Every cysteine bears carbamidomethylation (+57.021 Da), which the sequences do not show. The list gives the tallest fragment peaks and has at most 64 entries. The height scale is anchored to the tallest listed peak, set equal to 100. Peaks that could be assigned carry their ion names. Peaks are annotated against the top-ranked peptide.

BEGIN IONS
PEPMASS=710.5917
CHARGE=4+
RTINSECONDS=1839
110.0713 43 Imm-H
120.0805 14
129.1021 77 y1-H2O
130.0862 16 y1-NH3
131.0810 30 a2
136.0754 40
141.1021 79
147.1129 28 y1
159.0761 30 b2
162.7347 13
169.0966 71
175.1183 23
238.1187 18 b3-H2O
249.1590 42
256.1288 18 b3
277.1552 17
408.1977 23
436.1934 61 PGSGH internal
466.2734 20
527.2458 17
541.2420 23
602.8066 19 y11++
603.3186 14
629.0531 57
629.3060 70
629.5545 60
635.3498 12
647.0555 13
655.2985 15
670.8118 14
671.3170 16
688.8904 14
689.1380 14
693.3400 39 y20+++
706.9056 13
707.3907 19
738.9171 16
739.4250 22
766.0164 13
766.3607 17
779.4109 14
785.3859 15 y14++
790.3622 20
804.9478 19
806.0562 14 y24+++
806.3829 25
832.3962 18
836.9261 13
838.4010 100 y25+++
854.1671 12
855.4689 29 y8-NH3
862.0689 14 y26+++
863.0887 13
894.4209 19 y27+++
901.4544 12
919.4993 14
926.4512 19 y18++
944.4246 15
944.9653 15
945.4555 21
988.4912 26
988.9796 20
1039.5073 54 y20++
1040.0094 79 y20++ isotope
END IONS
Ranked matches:
- ASPAPGSGHPEGPGAHLDMNSLDRAQAAK (prob. 0.90)
Calculated monoisotopic mass: 2838.3467 Da
Mass error: -3.2 ppm
Share of listed intensity explained: 41%
Bonds covered: 9 of 28
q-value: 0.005
From protein: Mitochondrial import receptor subunit TOM70 (TOMM70, O94826)
Position in protein: 90-118

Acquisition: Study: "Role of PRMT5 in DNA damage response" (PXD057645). Sample origin: Homo sapiens. The digest was prepared with trypsin. MS instrument: Orbitrap Exploris 240 | fragmentation: HCD.